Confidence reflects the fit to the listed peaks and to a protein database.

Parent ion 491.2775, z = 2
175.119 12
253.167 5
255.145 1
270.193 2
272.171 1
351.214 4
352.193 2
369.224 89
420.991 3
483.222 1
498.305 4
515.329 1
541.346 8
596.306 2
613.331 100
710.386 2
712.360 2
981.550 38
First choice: IRVEDPPR (very strong)
Formula: C42H72N14O13
Monoisotopic mass: 980.5403 Da
Precursor error: +0.1 ppm
Bond coverage: 5 of 7
Residues whose order the peaks leave open: I1-R2, V3-E4
Peaks accounted for:
- 175.119: y1
- 253.167: b2-NH3
- 255.145: y2-NH3
- 270.193: b2
- 272.171: y2
- 351.214: y3-H2O
- 369.224: y3
- 498.305: b4
- 596.306: b5-NH3
- 613.331: b5
- 710.386: b6
- 712.360: y6
- 981.550: prec

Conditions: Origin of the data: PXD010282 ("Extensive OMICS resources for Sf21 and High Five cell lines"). Organisms in this study: Spodoptera frugiperda and Trichoplusia ni. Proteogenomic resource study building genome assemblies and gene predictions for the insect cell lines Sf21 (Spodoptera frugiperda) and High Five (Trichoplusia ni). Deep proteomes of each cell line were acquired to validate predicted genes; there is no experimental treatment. The sample: strain: High Five; material: cells; extract: tryptic peptides, high pH reversed-phase prefractionated; method: MaxQuant Andromeda peak list, HCD FTMS. The proteins were cleaved with trypsin. The software merged each recognised isotope cluster into one peak at charge 1.